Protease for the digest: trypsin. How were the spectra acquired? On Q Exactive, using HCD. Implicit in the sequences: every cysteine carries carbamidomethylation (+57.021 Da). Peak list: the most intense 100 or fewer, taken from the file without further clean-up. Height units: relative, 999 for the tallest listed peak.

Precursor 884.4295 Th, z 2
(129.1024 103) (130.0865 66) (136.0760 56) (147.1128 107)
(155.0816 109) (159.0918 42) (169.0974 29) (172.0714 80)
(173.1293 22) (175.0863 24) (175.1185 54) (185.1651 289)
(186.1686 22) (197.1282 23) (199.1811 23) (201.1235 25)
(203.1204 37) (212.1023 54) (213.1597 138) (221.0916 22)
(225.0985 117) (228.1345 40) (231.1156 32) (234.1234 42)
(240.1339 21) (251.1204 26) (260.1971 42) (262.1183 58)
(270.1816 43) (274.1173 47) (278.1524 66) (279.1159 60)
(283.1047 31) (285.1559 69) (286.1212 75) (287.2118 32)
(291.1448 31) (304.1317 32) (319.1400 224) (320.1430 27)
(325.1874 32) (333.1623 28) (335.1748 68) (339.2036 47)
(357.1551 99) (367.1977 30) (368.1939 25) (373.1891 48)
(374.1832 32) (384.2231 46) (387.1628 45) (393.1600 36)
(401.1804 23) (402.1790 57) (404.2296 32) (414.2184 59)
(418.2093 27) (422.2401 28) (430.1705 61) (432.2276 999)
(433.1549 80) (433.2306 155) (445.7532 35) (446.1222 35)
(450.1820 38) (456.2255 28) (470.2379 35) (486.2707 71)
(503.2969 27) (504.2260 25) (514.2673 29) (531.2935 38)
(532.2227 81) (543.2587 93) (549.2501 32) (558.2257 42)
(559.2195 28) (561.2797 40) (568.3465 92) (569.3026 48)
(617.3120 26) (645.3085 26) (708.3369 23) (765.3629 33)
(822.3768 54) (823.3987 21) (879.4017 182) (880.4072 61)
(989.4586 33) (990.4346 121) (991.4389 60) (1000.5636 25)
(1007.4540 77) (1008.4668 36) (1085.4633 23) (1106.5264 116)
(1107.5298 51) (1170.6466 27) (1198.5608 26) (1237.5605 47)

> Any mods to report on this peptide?
Negative.

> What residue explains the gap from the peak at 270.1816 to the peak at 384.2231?
The gap equals 114.0415 and corresponds to asparagine (N), which has a residue mass of 114.0429.

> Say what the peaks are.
{"147.1128": "y1", "278.1524": "y2", "335.1748": "y3", "432.2276": "y4", "708.3369": "y6", "765.3629": "y7", "822.3768": "y8", "879.4017": "y9", "1007.4540": "y10", "1106.5264": "y11", "1237.5605": "y12", "213.1597": "b2", "270.1816": "b3", "384.2231": "b4", "531.2935": "b5", "129.1024": "y1-18", "130.0865": "y1-17", "414.2184": "y4-18", "543.2587": "y5-18", "989.4586": "y10-18", "990.4346": "y10-17", "367.1977": "b4-17", "514.2673": "b5-17", "645.3085": "b6-17", "185.1651": "a2", "503.2969": "a5", "155.0816": "internal-PG", "172.0714": "internal-GN", "203.1204": "internal-MV-28", "228.1345": "internal-VQ", "231.1156": "internal-MV", "234.1234": "internal-NF-28", "251.1204": "internal-FM-28", "262.1183": "internal-NF", "279.1159": "internal-FM", "285.1559": "internal-IGN", "286.1212": "internal-PGM", "319.1400": "internal-GNF", "393.1600": "internal-NFM", "450.1820": "internal-GNFM", "186.1686": "a2 isotope", "320.1430": "internal-GNF isotope", "433.2306": "y4 isotope", "880.4072": "y9 isotope", "991.4389": "y10-17 isotope", "1107.5298": "y11 isotope"}

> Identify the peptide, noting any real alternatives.
1. VIGNFMVQGGGFEPGMK - 99%

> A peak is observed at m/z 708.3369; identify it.
For m/z 708.3369, the assignment is y6: the last 6 residues (FEPGMK), charge 1+.

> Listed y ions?
y1, y2, y3, y4, y6, y7, y8, y9, y10, y11 and y12.

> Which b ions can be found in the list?
b2, b3, b4 and b5.